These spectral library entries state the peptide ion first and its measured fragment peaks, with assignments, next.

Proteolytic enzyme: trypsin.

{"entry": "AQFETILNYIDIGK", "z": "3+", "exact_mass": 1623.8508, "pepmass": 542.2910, "moz": [120.080,129.101,130.084,136.075,147.113,156.103,171.148,183.124,191.118,200.106,201.139,204.135,213.120,215.139,219.113,222.065,250.076,282.182,292.211,299.081,320.189,323.233,337.212,341.245,355.222,360.156,401.252,429.248,432.245,460.348,489.201,496.249,506.224,545.329,631.412,633.431,677.450,708.389,822.441,886.527], "relInt": [60,25,15,43,19,22,100,43,27,34,26,33,18,17,18,20,38,21,16,19,16,25,49,42,33,19,15,17,39,48,16,17,19,17,39,31,14,23,27,20], "ion": ["imm(F)","y1-H2O","y1-NH3","imm(Y)","y1","","","","","b2","","y2","","","","","","","","","","","","","","","","","y4","","","","int QFET","y5","","","","y6","y7",""]}
Confidence: 0.99

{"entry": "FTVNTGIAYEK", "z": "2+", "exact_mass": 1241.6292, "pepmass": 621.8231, "moz": [103.123,110.070,120.081,129.102,136.076,147.110,156.149,171.121,174.159,176.106,201.123,214.109,216.097,221.129,231.116,242.179,249.126,258.143,261.127,276.145,330.181,347.221,439.223,510.257,550.312,594.390,604.299,680.361,781.408,878.434,895.451,977.504,994.521,1057.517,1095.576,1125.601,1151.614,1171.639,1205.611,1223.645], "relInt": [14,8,56,100,10,17,8,7,35,28,5,5,5,34,26,7,21,6,4,8,6,6,21,21,6,9,7,23,24,15,48,7,35,5,13,5,6,8,7,7], "ion": ["","","imm(F)","y1-H2O","imm(Y)","","","","","","int TV","","int NT","a2","b2-H2O","","b2","y2-H2O","","","b3-H2O","","y3","y4","","","","y6","y7","y8-NH3","y8","","y9","","y10","","","","",""]}
Confidence: 0.99

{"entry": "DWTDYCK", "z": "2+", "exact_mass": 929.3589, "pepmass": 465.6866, "moz": [103.123,129.100,132.082,136.075,143.048,147.113,159.090,171.105,174.159,187.089,193.098,217.082,221.092,239.082,250.122,256.113,259.125,267.079,274.119,284.103,295.165,302.114,334.177,348.153,352.189,366.163,380.145,401.183,413.186,483.155,528.208,611.250,629.260,680.270,685.354,687.370,744.399,755.397,783.292,857.517], "relInt": [10,73,33,100,40,19,11,8,24,19,9,10,11,8,34,11,55,8,77,14,29,12,10,7,6,6,8,6,36,6,22,7,91,5,9,18,7,7,6,9], "ion": ["","","","imm(Y)","","y1","imm(W)","","","","","int TD","","","y2","","","int YC","a2","b2-H2O","","b2","","","","","int TDY","","y3","int TDYC","y4","y5-H2O","y5","","","","","","",""]}
Confidence: 0.99

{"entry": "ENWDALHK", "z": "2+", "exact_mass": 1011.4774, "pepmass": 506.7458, "moz": [104.053,110.071,120.081,129.098,130.072,136.075,147.107,156.080,159.091,173.125,175.094,181.064,187.095,199.078,201.109,203.103,226.091,234.147,244.111,249.161,251.111,266.157,284.167,288.114,322.178,357.153,375.140,397.256,437.214,468.290,565.308,583.321,605.336,734.378,752.379,769.400,894.413,898.445,977.457,994.464], "relInt": [26,94,19,76,65,70,53,34,100,22,25,16,16,21,30,41,44,12,23,42,13,30,64,26,14,16,25,15,13,46,14,79,16,35,16,58,18,23,17,22], "ion": ["","imm(H)","","","","","","","imm(W)","","","","","","","","","","","","","","","","","","","y3","int DALH","y4","y5-H2O","y5","","","y6-NH3","y6","","","",""]}
Confidence: 0.99

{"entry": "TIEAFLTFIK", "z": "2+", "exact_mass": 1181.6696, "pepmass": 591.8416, "moz": [101.070,110.071,120.081,130.079,136.075,143.117,147.112,171.113,173.111,183.105,185.164,187.144,197.128,201.097,213.142,215.139,233.164,244.159,249.123,260.195,283.238,344.193,348.152,362.208,407.266,429.226,457.222,475.230,499.257,503.228,508.314,562.294,573.259,621.398,691.344,768.467,839.503,950.537,968.544], "relInt": [7,2,8,3,2,8,5,1,2,2,2,100,1,4,2,21,3,3,2,4,4,5,3,3,7,4,5,5,3,15,11,6,3,6,6,9,14,5,41], "ion": ["","","imm(F)","","","","y1","","","","","a2","b2-H2O","","","b2","","","int TF","y2","","","","int FLT","y3","","","","","","y4","b5","","y5","","y6","y7","y8-H2O","y8"]}
Confidence: 0.99